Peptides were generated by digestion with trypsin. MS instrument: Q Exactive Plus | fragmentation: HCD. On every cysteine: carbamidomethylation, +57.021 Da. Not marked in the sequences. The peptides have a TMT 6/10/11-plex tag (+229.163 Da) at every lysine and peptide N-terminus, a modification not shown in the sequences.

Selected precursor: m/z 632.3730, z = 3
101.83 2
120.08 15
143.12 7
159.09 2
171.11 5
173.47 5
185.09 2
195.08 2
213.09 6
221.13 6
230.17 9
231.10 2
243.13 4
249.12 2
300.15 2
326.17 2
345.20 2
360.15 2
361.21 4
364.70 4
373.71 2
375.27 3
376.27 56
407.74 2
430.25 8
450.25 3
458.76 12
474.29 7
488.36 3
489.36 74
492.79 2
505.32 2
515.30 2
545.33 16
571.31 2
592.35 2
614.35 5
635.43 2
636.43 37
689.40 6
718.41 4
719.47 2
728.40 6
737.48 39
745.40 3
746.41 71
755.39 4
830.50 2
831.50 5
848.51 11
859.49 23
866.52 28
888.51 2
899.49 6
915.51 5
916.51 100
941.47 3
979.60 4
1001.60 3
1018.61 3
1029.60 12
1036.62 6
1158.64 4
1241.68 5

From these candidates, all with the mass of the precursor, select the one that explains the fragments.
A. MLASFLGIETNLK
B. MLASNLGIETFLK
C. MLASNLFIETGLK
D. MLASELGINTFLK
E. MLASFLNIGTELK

B
Counting the matched b and y ions gives 5 for A, 15 for B, 8 for C, 8 for D and 5 for E.

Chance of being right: 99%
Assignments: 376.27 (y1 +K), 489.36 (y2 +L), 636.43 (y3 +F), 737.48 (y4 +T), 866.52 (y5 +E), 979.60 (y6 +I), 1036.62 (y7 +G), 361.21 (b1 +M), 474.29 (b2 +L), 545.33 (b3 +A), 746.41 (b5 +SN), 859.49 (b6 +L), 916.51 (b7 +G), 1029.60 (b8 +I), 1158.64 (b9 +E), 848.51 (y5-H2O), 1018.61 (y7-H2O), 614.35 (b4-H2O), 728.40 (b5-H2O), 899.49 (b7-NH3), 1241.68 (b10-H2O), 718.41 (a5), 831.50 (a6), 1001.60 (a8), 143.12 (int. LG-CO), 171.11 (int. LG), 213.09 (int. ET-H2O), 221.13 (int. TF-CO), 231.10 (int. ET), 243.13 (int. IE), 249.12 (int. TF), 300.15 (int. GIE), 120.08 (imm. F), 230.17 (tag ion)